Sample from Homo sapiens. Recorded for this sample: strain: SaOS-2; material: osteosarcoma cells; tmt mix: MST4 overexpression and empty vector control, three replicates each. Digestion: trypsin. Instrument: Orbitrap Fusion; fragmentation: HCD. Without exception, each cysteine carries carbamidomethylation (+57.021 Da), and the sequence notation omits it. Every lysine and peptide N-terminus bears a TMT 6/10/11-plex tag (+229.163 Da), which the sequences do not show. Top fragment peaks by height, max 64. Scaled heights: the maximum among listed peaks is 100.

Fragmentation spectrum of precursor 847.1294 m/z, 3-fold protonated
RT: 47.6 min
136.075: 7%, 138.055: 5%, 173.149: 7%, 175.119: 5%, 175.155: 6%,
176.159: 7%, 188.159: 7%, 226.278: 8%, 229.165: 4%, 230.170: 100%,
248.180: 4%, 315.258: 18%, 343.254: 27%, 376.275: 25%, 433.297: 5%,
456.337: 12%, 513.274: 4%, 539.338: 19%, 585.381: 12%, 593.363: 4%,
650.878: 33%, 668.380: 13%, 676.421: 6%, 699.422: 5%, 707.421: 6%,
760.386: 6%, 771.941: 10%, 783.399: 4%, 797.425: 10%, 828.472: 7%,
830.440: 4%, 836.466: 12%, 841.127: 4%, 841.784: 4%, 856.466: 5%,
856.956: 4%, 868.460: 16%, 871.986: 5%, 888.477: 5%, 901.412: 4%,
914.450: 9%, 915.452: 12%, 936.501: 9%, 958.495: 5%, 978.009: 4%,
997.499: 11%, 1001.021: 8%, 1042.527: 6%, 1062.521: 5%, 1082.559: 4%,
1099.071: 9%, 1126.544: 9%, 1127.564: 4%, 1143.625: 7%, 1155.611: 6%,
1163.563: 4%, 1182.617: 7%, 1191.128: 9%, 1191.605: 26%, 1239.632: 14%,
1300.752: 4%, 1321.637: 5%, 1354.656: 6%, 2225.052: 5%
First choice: ILENEKDLEEAEEYK
Assignment confidence: 0.99
Not ruled out: none close
Chemical formula: C104[13C]12H186N21[15N]3O38; Precursor error: -0.4 ppm; Bond coverage: 14 of 14; Organism: Homo sapiens; Neutral mass: 2538.366 Da; Order taken from the database: none
Fragment annotation:
mz,ion
230.17,tag ion
650.88,b7++
343.25,b1+
376.28,y1+
539.34,y2+
315.26,a1+
868.46,y5+
1239.63,y8+
668.38,y3+
585.38,b3+
836.47,b10++
456.34,b2+
997.50,y6+
771.94,b9++
797.43,y4+
936.50,b12++
1126.54,y7+
1099.07,y14++
1001.02,b13++
136.08,imm(Y)
828.47,b5+
1354.66,y9+
707.42,b8++
1042.53,y13++
871.99,b11++
699.42,b4+
856.47,y10++
593.36,b6++
978.01,y12++
841.13,prec-H2O+++
1300.75,b7+
1082.56,b14++